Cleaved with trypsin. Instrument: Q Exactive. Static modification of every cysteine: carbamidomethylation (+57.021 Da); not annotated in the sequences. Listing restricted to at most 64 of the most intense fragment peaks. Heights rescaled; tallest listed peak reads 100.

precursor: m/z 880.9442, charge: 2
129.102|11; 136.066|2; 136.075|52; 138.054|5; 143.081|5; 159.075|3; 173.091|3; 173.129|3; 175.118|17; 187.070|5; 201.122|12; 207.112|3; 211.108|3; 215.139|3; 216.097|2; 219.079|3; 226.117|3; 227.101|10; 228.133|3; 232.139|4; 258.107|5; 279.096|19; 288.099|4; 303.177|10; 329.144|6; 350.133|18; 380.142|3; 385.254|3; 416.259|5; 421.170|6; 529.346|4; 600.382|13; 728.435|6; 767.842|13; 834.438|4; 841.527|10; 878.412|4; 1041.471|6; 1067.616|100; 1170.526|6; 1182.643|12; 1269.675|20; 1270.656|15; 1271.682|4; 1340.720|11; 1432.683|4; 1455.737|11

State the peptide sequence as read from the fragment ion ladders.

For the precursor at m/z 880.9442 in charge state 2+, the neutral mass is 1759.874 Da.

The y ions, taken from the C-terminus, build up from water plus a proton (19.018):
y1 175.118: +156.100 = R
y2 303.177: +128.059 = Q
y3 416.259: +113.082 = L/I
y4 529.346: +113.087 = L/I
y5 600.382: +71.036 = A
y6 728.435: +128.053 = Q
y7 841.527: +113.092 = L/I
y9 1067.616: +226.089 = tentatively E + P, order unknown
y10 1182.643: +115.027 = D
y11 1269.675: +87.032 = S
y12 1340.720: +71.045 = A
y13 1455.737: +115.017 = D
MH+ - last y ion: 305.14 = an unresolved gap

Reading from the N-terminal end, the b series starts at a proton (1.007):
b2 143.081: +142.074 = possibly A + A
b4 421.170: +278.089 = tentatively D + Y, or F + M, or M + M(+15.99), order unknown

The complement of y 1455.737 lies 163.07 from b 143.081: Y

The steps fix {142.074}YDASD{226.089}LQALLQR, where a mass stands for residues that they leave open. L is written for L/I.

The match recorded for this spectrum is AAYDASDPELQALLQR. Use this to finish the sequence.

AA weighs 142.074, for the gap of 142.074.
PE weighs 226.095, for the gap of 226.089.
Whole peptide: calculated 1759.874 Da, measured 1759.874.

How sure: 0.99
Interpreted peaks:
mz,ion
1067.616,y9
136.075,immonium Y
1269.675,y11
279.096,internal-YD
350.133,internal-AYD
175.118,y1
600.382,y5
1182.643,y10
1455.737,y13
1340.720,y12
303.177,y2
227.101,internal-PE
841.527,y7
421.170,b4
728.435,y6
143.081,b2
416.259,y3
187.070,internal-DA
529.346,y4
159.075,internal-AS